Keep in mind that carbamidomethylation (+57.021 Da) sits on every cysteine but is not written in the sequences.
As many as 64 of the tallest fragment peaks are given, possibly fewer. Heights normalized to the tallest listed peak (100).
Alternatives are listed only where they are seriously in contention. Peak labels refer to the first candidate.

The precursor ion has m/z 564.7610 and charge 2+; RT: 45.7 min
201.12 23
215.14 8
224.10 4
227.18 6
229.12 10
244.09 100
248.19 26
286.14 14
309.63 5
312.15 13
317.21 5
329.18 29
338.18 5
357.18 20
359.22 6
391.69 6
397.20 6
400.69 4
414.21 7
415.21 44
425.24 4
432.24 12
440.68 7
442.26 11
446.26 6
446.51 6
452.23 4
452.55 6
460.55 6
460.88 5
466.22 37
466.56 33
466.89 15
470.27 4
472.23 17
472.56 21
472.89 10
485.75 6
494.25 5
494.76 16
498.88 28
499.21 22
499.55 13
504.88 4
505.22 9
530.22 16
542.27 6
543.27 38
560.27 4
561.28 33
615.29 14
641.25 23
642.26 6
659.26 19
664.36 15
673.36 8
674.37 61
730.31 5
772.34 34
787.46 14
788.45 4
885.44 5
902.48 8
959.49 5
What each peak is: {"248.19": "y2", "530.22": "y4", "659.26": "y5", "772.34": "y6", "885.44": "y7", "244.09": "b3", "357.18": "b4", "470.27": "b5", "317.21": "y3-H3PO4", "432.24": "y4-H3PO4", "561.28": "y5-H3PO4", "641.25": "y5-H2O", "674.37": "y6-H3PO4", "787.46": "y7-H3PO4", "902.48": "y8-H3PO4", "959.49": "y9-H3PO4", "329.18": "a4", "442.26": "a5", "286.14": "int GDL"}
Proposed peptide: AGDLLEDS[Phospho]PK[Label:2H(4)] (high)
Formula: C44H70[2H]4N11O21P
Theoretical neutral mass: 1127.5049 Da
Mass error: +2.2 ppm
Intensity explained: 45%
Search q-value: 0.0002
Source protein: Hepatoma-derived growth factor (HDGF, P51858)
Species: Homo sapiens
Neutral mass: 1127.507 Da

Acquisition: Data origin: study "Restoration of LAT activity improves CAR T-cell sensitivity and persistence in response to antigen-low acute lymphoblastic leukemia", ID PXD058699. The biological source of the sample is Homo sapiens. Recorded for this sample: strain: Jurkat (CD22BBz CAR clone) co-incubated with NALM6; material: cells; time: 15 min co-incubation; extract: phosphopeptides (TiO2 and Fe-NTA enrichment); fraction: high pH fraction 6. The enzyme used for digestion was trypsin. Acquired on Q Exactive HF-X with HCD.